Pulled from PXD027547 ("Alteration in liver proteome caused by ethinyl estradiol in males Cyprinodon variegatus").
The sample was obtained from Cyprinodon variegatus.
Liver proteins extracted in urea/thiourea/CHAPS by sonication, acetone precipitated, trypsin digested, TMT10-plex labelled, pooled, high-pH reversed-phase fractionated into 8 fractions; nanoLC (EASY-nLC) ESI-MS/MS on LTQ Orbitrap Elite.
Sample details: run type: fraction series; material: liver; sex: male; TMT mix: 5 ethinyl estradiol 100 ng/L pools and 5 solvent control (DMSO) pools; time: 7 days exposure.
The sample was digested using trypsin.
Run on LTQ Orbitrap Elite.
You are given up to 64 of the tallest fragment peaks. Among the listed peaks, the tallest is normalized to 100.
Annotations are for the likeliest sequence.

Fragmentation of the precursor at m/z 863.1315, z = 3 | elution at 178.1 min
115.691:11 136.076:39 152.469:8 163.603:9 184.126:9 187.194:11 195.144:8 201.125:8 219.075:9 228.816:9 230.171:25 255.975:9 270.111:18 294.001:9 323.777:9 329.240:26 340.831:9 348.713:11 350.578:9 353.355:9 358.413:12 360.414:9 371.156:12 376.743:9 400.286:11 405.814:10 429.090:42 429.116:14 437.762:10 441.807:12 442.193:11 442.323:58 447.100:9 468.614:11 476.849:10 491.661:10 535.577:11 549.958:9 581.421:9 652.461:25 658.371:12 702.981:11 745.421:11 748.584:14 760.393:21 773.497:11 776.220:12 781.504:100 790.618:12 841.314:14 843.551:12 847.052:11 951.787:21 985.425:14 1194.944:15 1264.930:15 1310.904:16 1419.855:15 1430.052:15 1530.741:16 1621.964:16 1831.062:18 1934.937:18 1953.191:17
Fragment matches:
760.393 → y7
1530.741 → y15
329.240 → b1
442.323 → b2
652.461 → b4
781.504 → b5
270.111 → int PGD
371.156 → int PGDT
442.193 → int PGDTA
136.076 → imm Y
230.171 → intact tag
Assignment: [TMT6plex]-VIPLEYLPGDTAESLGLTGQER
Confidence in the match: 75%
Measured neutral mass: 2586.373 Da